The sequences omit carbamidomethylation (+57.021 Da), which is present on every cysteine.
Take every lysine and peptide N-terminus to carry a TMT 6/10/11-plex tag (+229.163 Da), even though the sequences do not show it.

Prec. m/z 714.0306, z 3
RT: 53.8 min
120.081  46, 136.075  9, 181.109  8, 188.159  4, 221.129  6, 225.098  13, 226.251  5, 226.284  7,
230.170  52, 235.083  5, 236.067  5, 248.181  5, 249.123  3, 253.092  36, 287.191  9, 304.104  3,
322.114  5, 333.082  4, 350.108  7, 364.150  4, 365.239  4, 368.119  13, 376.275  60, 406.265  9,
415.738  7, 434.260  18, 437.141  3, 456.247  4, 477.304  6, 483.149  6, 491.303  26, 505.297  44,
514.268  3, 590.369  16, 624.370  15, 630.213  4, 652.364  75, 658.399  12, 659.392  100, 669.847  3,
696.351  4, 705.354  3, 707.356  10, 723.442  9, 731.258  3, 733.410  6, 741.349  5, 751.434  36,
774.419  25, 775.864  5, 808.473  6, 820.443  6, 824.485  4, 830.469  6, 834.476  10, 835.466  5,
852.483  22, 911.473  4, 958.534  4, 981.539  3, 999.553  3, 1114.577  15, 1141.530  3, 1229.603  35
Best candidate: GFAFVTFDDHDS[-18.0106]VDK
Reliability: 90%
PTMs: dehydration on S12
Molecular formula: C93[13C]8H144N20[15N]2O29
Calculated mass: 2139.0679 Da
Precursor error: +1.0 ppm
Share of listed intensity explained: 84%
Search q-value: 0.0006
Measured neutral mass: 2139.070 Da
Order taken from the database: none
Peaks accounted for:
120.081  46 (imm F), 136.075  9 (?), 181.109  8 (?), 188.159  4 (?), 221.129  6 (TF-28 internal), 225.098  13 (DH-28 internal), 226.251  5 (?), 226.284  7 (?),
230.170  52 (tag ion), 235.083  5 (?), 236.067  5 (?), 248.181  5 (?), 249.123  3 (TF internal), 253.092  36 (DH internal), 287.191  9 (b(1)), 304.104  3 (HDS[-18.0106]-18 internal),
322.114  5 (HDS[-18.0106] internal), 333.082  4 (?), 350.108  7 (?), 364.150  4 (TFD internal), 365.239  4 (?), 368.119  13 (DDH internal), 376.275  60 (y(1)), 406.265  9 (a(2)),
415.738  7 (?), 434.260  18 (b(2)), 437.141  3 (DHDS[-18.0106] internal), 456.247  4 (y(6)^2), 477.304  6 (a(3)), 483.149  6 (DDHD internal), 491.303  26 (y(2)), 505.297  44 (b(3)),
514.268  3 (?), 590.369  16 (y(3)), 624.370  15 (a(4)), 630.213  4 (?), 652.364  75 (b(4)), 658.399  12 (?), 659.392  100 (y(4)), 669.847  3 (?),
696.351  4 (?), 705.354  3 (?), 707.356  10 (?), 723.442  9 (a(5)), 731.258  3 (?), 733.410  6 (?), 741.349  5 (b(11)^2), 751.434  36 (b(5)),
774.419  25 (y(5)), 775.864  5 (b(12)^2), 808.473  6 (?), 820.443  6 (?), 824.485  4 (a(6)), 830.469  6 (?), 834.476  10 (b(6)-18), 835.466  5 (?),
852.483  22 (b(6)), 911.473  4 (y(6)), 958.534  4 (?), 981.539  3 (b(7)-18), 999.553  3 (b(7)), 1114.577  15 (b(8)), 1141.530  3 (y(8)), 1229.603  35 (b(9))

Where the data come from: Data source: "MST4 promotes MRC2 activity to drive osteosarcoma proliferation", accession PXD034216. Sample source (organism): Homo sapiens. Conditions of this sample: strain: SaOS-2; material: osteosarcoma cells; tmt mix: MST4 overexpression and empty vector control, three replicates each. Protease for the digest: trypsin. Fragmentation was carried out by HCD, with Orbitrap Fusion as the instrument.